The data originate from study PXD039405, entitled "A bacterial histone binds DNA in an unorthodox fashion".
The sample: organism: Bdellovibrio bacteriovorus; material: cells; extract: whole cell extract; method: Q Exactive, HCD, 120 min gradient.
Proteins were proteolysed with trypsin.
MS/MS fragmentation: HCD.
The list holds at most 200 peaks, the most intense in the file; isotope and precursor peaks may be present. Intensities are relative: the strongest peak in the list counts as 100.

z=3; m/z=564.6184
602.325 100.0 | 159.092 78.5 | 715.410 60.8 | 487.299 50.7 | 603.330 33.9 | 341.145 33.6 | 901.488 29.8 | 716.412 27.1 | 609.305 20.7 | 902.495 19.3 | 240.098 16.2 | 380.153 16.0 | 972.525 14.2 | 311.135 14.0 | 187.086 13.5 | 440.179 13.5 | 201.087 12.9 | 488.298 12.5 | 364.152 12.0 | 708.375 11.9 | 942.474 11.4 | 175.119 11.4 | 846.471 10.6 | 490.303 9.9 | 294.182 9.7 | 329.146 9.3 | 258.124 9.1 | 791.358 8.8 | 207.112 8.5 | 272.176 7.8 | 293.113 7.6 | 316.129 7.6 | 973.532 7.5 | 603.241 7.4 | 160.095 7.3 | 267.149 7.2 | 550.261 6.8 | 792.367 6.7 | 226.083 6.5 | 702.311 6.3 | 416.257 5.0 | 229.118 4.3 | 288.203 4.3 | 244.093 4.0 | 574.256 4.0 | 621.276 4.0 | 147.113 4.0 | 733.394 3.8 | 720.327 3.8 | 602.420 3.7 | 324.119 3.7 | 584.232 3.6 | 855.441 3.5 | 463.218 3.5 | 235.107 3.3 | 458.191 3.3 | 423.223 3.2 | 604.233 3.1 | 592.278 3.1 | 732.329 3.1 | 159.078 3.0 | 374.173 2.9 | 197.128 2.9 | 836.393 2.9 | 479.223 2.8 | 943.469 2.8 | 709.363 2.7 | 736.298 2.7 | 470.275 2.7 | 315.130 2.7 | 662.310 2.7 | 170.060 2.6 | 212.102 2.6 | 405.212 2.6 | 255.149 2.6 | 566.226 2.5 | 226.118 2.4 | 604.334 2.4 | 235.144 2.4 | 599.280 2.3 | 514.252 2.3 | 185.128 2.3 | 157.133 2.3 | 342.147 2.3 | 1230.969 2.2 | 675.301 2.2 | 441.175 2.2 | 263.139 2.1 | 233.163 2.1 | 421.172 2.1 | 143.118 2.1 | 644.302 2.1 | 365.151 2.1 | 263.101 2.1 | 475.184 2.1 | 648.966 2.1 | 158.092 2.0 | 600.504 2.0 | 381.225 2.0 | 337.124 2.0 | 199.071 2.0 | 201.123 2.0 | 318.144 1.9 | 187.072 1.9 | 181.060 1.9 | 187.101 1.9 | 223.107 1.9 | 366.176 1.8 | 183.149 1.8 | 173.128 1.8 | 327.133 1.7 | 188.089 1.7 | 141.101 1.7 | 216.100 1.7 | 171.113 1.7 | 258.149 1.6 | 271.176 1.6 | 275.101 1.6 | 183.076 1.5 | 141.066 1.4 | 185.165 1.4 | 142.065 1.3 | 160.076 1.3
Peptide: EQAEYVAWLDAQLR
ID confidence: secure, 99%
Chemical formula: C76H114N20O24; Explained intensity: 65%; Cleavages seen: 10 of 13; Order not fixed by the main ion series: E1-A3, Y5-V6
Labelled peaks:
143.12 → internal VA-CO
158.09 → y1-NH3
159.08 → internal DA-CO
159.09 → immonium W
160.10 → immonium W M+1
171.11 → internal VA
175.12 → y1
183.08 → internal AE-H2O
187.07 → internal DA
201.09 → internal AE
201.12 → internal LD-CO
229.12 → internal LD
235.14 → internal YV-CO
240.10 → b2-H2O
258.12 → internal AW
263.14 → internal YV
271.18 → y2-NH3
275.10 → internal EY-H2O
288.20 → y2
293.11 → internal EY
311.14 → b3-H2O
315.13 → internal DAQ
329.15 → b3
364.15 → internal AEY
416.26 → y3
440.18 → b4-H2O
458.19 → b4
463.22 → internal AEYV
470.28 → y4-NH3
487.30 → y4
488.30 → y4 M+1
602.33 → y5
603.24 → b5-H2O
603.33 → y5 M+1
604.33 → y5 M+2
702.31 → b6-H2O
709.36 → y12-NH3 2+
715.41 → y6
716.41 → y6 M+1
720.33 → b6
791.36 → b7
792.37 → b7 M+1
901.49 → y7
902.50 → y7 M+1
972.53 → y8
973.53 → y8 M+1
Probably mixed in: ENPQDPASFVWEFK (3+, m/z 565.27): y1 147.11, b2 244.09, y2 294.18, b3 341.15, y3 423.22, b5 584.23, y4 609.31, y5 708.38, y6 855.44, y7 942.47